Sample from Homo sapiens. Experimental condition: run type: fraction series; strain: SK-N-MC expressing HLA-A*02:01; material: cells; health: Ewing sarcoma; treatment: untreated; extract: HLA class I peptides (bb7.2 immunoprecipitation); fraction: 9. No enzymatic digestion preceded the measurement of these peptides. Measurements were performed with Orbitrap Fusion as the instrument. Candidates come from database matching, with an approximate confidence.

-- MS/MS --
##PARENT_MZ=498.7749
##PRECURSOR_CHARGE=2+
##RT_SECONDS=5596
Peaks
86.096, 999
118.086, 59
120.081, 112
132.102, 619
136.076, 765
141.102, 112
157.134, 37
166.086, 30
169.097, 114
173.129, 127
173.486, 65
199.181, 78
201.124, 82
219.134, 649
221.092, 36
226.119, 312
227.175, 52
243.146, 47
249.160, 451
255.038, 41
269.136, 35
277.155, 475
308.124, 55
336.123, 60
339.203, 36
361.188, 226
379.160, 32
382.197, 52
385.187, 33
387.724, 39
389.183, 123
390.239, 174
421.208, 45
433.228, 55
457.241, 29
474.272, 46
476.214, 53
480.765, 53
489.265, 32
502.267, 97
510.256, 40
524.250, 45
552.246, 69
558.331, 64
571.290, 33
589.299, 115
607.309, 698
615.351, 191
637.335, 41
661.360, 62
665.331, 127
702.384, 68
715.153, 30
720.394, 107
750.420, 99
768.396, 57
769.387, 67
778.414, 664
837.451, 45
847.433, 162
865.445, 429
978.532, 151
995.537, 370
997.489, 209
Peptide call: YLLPAGYSL
Match confidence: 0.99
Explained intensity: 76%; Backbone bonds with an ion: 7 of 8; Protein: TP53-binding protein 1 (TP53BP1, Q12888); Residues: 1846-1854; Stretches of unproven order: Y1-L2
Peak assignments: 86.10 immonium L/I, 132.10 y1, 136.08 immonium Y, 141.10 internal PA-CO, 169.10 internal PA, 199.18 internal LL-CO, 201.12 y2-H2O, 219.13 y2, 221.09 internal GY, 226.12 internal PAG, 227.18 internal LL, 249.16 a2, 277.16 b2, 308.12 internal GYS, 339.20 internal LPAG, 379.16 internal AGYS, 382.20 y3, 389.18 internal PAGY, 390.24 b3, 421.21 y4-H2O, 476.21 internal PAGYS, 510.26 y5, 558.33 b5, 589.30 y6-H2O, 607.31 y6, 615.35 b6, 702.38 y7-H2O, 720.39 y7, 750.42 a7, 778.41 b7, 837.45 a8, 847.43 b8-H2O, 865.45 b8